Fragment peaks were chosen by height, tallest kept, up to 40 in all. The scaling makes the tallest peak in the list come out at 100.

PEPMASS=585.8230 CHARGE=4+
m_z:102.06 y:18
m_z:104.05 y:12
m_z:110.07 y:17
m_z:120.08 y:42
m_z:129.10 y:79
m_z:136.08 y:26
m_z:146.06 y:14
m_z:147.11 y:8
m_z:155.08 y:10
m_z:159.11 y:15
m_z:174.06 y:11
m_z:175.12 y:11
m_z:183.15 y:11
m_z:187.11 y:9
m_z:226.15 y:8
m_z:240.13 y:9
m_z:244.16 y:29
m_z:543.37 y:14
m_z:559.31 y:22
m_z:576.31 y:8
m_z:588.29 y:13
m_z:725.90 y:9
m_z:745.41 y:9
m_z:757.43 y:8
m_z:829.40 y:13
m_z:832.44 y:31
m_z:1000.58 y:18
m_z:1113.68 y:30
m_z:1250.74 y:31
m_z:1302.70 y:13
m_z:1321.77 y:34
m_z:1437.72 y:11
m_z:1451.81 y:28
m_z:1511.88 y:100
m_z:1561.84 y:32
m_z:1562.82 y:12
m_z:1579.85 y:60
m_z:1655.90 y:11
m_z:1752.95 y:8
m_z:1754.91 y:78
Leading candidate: VSKDASPGSPLEKLVSSVSDLPK, fairly high
Mods: none
Formula: C102H174N26O36
Mass error: +1.9 ppm
Matched intensity: 40%
Cleavages seen: 9 of 22
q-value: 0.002
Precursor neutral mass: 2339.263 Da
Interpreted peaks: 102.06 is immonium E, 129.10 is y1-H2O, 147.11 is y1, 159.11 is a2, 187.11 is b2, 226.15 is y2-H2O, 244.16 is y2, 559.31 is y5, 588.29 is b6, 745.41 is y7, 829.40 is b9, 832.44 is y8, 1511.88 is y14, 1655.90 is y16, 1752.95 is y17

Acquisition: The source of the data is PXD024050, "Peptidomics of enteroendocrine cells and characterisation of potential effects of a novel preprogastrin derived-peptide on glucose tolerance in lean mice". Organism(s): Mus musculus. Proteolytic digestion was not part of the sample preparation. The experiment used Q Exactive as its mass spectrometer.